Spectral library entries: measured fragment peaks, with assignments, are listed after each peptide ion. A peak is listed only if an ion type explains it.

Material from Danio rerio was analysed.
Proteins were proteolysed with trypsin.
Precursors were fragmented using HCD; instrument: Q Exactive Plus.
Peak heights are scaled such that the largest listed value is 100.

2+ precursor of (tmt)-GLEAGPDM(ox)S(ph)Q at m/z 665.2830
101.071   7 = imm. Q
102.055   7 = imm. E
147.076   15 = y1
213.086   15 = int. PD
216.097   36 = y2-H3PO4
230.169   29 = cleaved tag
270.107   11 = int. GPD
287.190   9 = b1
360.120   7 = int. PDM(ox)
363.131   28 = y3-H3PO4
372.279   10 = a2
400.274   27 = b2
501.321   15 = a3
529.316   78 = b3
572.358   11 = a4
575.212   12 = y5-H3PO4
600.353   63 = b4
616.295   9 = precursor-H3PO4^2+
639.362   11 = b5-H2O
657.374   100 = b5
869.452   83 = b7
Confidence in the match: 99%

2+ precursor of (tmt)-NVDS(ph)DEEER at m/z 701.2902
102.055   1 = imm. E
112.087   2 = imm. R-NH3
158.092   1 = y1-NH3
175.118   7 = y1
230.169   4 = cleaved tag
304.160   11 = y2
344.212   4 = b1
415.286   2 = a2
433.203   2 = y3
443.280   2 = b2
544.234   1 = y4-H2O
558.306   6 = b3
562.244   8 = y4
627.326   2 = b4-H3PO4
652.299   100 = precursor-H3PO4^2+
677.271   2 = y5
692.283   2 = precursor-H2O^2+
742.354   6 = b5-H3PO4
746.292   3 = y6-H3PO4
861.321   2 = y7-H3PO4
871.396   4 = b6-H3PO4
960.385   1 = y8-H3PO4
1000.438   5 = b7-H3PO4
1129.483   3 = b8-H3PO4
Confidence in the match: 99%

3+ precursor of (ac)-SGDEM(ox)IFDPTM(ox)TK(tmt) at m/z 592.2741
102.055   16 = a1
120.080   27 = imm. F
145.060   12 = int. GD-CO
169.060   19 = b2-H2O
171.112   20 = int. PT-CO
173.055   18 = int. GD
181.096   10 = int. PT-H2O
185.092   8 = int. DP-CO
199.107   13 = int. PT
213.086   12 = int. DP
230.159   13 = y2-H2O^2+
230.169   18 = cleaved tag
233.131   28 = int. M(ox)I-CO
245.076   12 = int. DE
259.073   18 = int. EM(ox)-H2O
261.125   10 = int. M(ox)I
263.101   7 = int. FD
277.084   26 = int. EM(ox)
284.086   20 = b3-H2O
302.097   46 = b3
303.676   12 = y3-H2O^2+
354.199   19 = y4-H2O^2+
363.204   10 = y4^2+
376.274   65 = y1
379.731   10 = y5-CH4SO^2+
392.110   10 = int. DEM(ox)
402.726   34 = y5-H2O^2+
411.731   45 = y5^2+
413.128   23 = b4-H2O
431.142   24 = b4
449.131   18 = int. GDEM(ox)
459.310   11 = y2-H2O
477.321   100 = y2
523.222   7 = int. M(ox)IFD
560.163   22 = b5-H2O
560.358   47 = y3-CH4SO
578.174   18 = b5
606.347   9 = y3-H2O
624.356   50 = y3
661.405   13 = y4-CH4SO
725.402   15 = y4
758.457   24 = y5-CH4SO
804.446   8 = y5-H2O
822.454   19 = y5
889.347   7 = b8-CH4SO
Confidence in the match: 99%

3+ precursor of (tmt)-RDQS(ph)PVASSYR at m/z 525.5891
112.087   5 = imm. R-NH3
136.075   8 = imm. Y
158.092   5 = y1-NH3
169.133   4 = int. PV-CO
175.118   19 = y1
197.128   3 = int. PV
230.169   5 = cleaved tag
251.152   30 = b2^2+
315.181   8 = b3^2+
321.154   2 = y2-NH3
349.691   73 = b4-H3PO4^2+
390.205   4 = y7^2+
398.217   4 = b5-H3PO4^2+
425.214   2 = y3
447.751   3 = b6-H3PO4^2+
483.272   3 = b7-H3PO4^2+
492.928   100 = precursor-H3PO4^3+
501.297   3 = b2
512.245   7 = y4
570.301   4 = b9-H3PO4^2+
583.281   19 = y5
612.330   2 = b3-NH3
682.348   6 = y6
698.376   4 = b4-H3PO4
779.401   37 = y7
848.422   3 = y8-H3PO4
Confidence in the match: 99%

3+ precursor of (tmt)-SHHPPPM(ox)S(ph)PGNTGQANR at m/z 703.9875
110.071   26 = imm. H
167.117   7 = int. PP-CO
175.118   6 = y1
195.112   6 = int. PP
230.169   5 = cleaved tag
235.118   4 = int. HP
296.162   25 = b3^2+
317.201   7 = b1
344.688   15 = b4^2+
393.213   3 = b5^2+
426.264   8 = a2
436.248   6 = b2-H2O
454.259   50 = b2
457.722   3 = y9^2+
492.234   5 = y10-H3PO4^2+
545.275   5 = y5
549.769   13 = b8-H3PO4^2+
563.322   37 = a3
573.305   3 = b3-H2O
591.317   100 = b3
614.276   5 = y12-H3PO4^2+
646.320   5 = y6
662.804   18 = y13-H3PO4^2+
671.326   16 = precursor-H3PO4^3+
682.649   5 = precursor-CH4SO^3+
711.329   30 = y14-H3PO4^2+
728.318   11 = y14-CH4SO^2+
760.314   21 = y14^2+
914.439   45 = y9
983.460   9 = y10-H3PO4
1227.544   6 = y12-H3PO4
Confidence in the match: 99%

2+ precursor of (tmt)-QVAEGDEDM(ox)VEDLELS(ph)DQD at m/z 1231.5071
230.168   23 = cleaved tag
244.091   27 = y2-H2O
245.075   25 = y2-NH3
262.101   35 = y2
358.225   43 = b1
446.148   51 = y4-H3PO4
457.293   56 = b2
528.330   45 = b3
559.231   100 = y5-H3PO4
657.372   55 = b4
688.271   25 = y6-H3PO4
714.391   18 = b5
801.356   15 = y7-H3PO4
829.416   55 = b6
958.458   26 = b7
1073.486   53 = b8
1156.514   15 = b9-CH4SO
1220.519   39 = b9
1255.590   15 = b10-CH4SO
1319.596   32 = b10
1384.624   19 = b11-CH4SO
1499.647   26 = b12-CH4SO
1563.641   25 = b12
1612.735   11 = b13-CH4SO
1805.772   25 = b14
Confidence in the match: 99%